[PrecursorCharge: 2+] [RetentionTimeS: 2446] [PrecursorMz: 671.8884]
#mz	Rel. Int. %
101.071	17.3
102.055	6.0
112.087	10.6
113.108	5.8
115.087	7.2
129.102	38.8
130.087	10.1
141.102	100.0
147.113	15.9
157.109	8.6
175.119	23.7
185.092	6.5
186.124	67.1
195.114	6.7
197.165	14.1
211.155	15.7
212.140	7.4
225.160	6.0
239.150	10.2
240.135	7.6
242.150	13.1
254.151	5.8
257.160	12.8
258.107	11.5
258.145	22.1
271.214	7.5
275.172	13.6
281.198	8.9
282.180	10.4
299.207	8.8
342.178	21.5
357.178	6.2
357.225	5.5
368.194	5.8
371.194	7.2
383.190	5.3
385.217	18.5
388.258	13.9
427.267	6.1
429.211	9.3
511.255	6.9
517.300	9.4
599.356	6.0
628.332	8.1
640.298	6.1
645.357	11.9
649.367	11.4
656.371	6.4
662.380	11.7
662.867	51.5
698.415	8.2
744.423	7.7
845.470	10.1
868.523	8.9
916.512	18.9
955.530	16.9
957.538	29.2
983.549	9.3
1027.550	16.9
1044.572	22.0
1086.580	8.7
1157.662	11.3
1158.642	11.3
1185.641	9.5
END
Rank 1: (cam)-KLQATVQELQK
Assignment confidence: 75%
Next best: K(cam)LQATVQELQK, 10%
From protein: Coronin-1A (CORO1A, P31146)
Neutral mass: 1341.762 Da
Fragment ions, assuming the first: b1 at 186.124; y1-H2O at 129.102; y2-NH3 at 258.145; y9 at 1044.572; y8 at 916.512; imm(Q) at 101.071; y9-NH3 at 1027.550; b8 at 955.530; y1 at 147.113; y3 at 388.258; y2 at 275.172; y2-H2O at 257.160; y5 at 645.357; y10 at 1157.662; b2-NH3 at 282.180; y1-NH3 at 130.087; y7 at 845.470; y4 at 517.300; b2-H2O at 281.198; b2 at 299.207; b6 at 698.415; y5-NH3 at 628.332; y6 at 744.423; a2 at 271.214; QEL internal at 371.194; VQE internal at 357.178; b3 at 427.267; imm(E) at 102.055; b5 at 599.356

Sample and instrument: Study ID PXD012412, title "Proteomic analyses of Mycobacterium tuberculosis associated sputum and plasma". Species listed for the study: Mycobacterium tuberculosis and Homo sapiens. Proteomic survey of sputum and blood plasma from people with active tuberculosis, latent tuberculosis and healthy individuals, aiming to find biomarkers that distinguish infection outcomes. Proteins were proteolysed with trypsin. Data were collected with HCD fragmentation on Q Exactive.